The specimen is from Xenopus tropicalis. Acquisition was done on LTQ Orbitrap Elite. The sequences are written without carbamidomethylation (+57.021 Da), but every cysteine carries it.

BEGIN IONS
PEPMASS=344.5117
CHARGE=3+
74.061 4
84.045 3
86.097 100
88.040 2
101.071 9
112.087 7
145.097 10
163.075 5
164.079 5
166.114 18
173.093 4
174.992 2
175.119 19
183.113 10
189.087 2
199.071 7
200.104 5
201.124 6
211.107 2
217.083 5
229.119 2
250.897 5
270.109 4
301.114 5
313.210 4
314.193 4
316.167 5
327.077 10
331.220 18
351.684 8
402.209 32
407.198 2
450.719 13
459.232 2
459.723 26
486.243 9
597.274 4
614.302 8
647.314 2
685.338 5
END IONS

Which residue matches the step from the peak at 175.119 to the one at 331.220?
A difference of 156.101 is observed; it matches arginine (R), residue mass 156.101.

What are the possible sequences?
- LN[Deamidated]TAQGDRR, 99%

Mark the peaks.
imm T 74.061, imm Q-NH3 84.045, imm L/I 86.097, imm D 88.040, imm Q 101.071, imm R-NH3 112.087, int(TA-CO) 145.097, y2^2 166.114, int(TA) 173.093, y1 175.119, int(N[Deamidated]T-CO) 189.087, int(N[Deamidated]T-H2O) 199.071, int(AQ) 200.104, a2 201.124, b2-H2O 211.107, int(N[Deamidated]T) 217.083, b2 229.119, int(QGD) 301.114, y2-H2O 313.210, y2-NH3 314.193, y5^2 316.167, y2 331.220, y6^2 351.684, y7^2 402.209, y8-H2O^2 450.719, y8^2 459.723, y4-NH3 486.243, y5-NH3 614.302, y6-NH3 685.338